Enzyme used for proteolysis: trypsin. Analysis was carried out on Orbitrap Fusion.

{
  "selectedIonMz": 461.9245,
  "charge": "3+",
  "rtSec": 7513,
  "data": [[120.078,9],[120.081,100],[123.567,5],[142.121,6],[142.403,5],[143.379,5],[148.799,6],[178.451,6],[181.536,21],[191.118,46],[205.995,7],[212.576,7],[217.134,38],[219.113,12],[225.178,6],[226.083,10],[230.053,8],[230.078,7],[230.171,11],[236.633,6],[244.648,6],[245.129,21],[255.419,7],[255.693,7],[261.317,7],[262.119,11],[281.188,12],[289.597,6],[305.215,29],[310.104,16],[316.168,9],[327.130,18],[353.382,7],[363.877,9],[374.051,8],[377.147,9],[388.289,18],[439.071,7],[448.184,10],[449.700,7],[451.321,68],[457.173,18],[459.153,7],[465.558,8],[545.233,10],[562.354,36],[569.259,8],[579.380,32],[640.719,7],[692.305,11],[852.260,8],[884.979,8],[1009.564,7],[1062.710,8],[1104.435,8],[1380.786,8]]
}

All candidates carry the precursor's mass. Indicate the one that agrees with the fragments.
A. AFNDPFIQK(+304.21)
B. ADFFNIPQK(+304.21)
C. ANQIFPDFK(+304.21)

Candidate A, AFNDPFIQK(+304.21). Number of matched b and y ions: 6 for A, 2 for B and 1 for C.

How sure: 99%
Identified fragments:
120.081,immonium F
191.118,a2
217.134,int PF-CO
219.113,b2
230.078,int ND
245.129,int PF
262.119,int FN
305.215,intact tag
327.130,int NDP
377.147,int FND
448.184,b4
451.321,y1
545.233,b5
562.354,y2-NH3
579.380,y2
692.305,b6